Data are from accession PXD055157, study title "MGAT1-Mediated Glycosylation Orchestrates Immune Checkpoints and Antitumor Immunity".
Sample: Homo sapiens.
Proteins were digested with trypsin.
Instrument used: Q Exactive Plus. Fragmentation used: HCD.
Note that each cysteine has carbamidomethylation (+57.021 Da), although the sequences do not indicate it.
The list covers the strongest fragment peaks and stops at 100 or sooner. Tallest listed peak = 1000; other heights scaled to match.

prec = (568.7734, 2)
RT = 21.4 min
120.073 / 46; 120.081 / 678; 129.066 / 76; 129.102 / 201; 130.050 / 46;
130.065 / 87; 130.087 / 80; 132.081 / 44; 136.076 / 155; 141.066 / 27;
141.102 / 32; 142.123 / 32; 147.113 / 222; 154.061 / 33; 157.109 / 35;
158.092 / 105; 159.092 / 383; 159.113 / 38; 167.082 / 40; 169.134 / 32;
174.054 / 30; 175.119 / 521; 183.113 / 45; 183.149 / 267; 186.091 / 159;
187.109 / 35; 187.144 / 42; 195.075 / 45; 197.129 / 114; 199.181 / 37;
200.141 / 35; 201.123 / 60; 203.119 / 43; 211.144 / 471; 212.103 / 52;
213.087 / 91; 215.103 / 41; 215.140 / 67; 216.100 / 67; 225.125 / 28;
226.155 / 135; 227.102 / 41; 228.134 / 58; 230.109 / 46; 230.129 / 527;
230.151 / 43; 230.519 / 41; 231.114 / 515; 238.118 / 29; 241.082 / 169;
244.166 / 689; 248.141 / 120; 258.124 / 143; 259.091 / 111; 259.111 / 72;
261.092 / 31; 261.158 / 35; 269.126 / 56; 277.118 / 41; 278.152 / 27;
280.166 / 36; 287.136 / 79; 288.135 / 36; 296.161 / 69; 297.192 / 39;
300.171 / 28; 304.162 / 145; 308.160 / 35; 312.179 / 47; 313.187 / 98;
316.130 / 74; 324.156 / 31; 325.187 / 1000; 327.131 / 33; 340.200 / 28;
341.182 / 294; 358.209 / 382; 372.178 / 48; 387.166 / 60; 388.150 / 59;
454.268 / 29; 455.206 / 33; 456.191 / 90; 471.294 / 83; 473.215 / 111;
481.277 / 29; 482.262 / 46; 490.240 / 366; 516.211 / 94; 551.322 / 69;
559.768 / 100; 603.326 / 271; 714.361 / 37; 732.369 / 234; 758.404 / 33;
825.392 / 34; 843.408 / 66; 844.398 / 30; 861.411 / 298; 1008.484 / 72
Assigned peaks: y1 (175.119), y2 (304.162), y3 (490.240), y4 (603.326), y5 (732.369), y6 (861.411), y7 (1008.484), y1-H2O (157.109), y1-NH3 (158.092), y2-NH3 (287.136), y3-NH3 (473.215), y5-H2O (714.361), y6-H2O (843.408), b2-H2O (258.124), b2-NH3 (259.111), b3-H2O (387.166), b3-NH3 (388.150), b4-H2O (516.211), a2 (248.141), prec-H2O^2+ (559.768), internal-EEI (372.178), Imm-F (120.081), Imm-W (159.092)
Proposed sequence: QFEEIWER, firm
Modifications: none; Molecular formula: C52H73N13O16; Monoisotopic mass: 1135.5298 Da; Precursor mass error: +2.1 ppm; Taxon: Homo sapiens; Neutral mass: 1135.532 Da; Order not shown by the fragments: none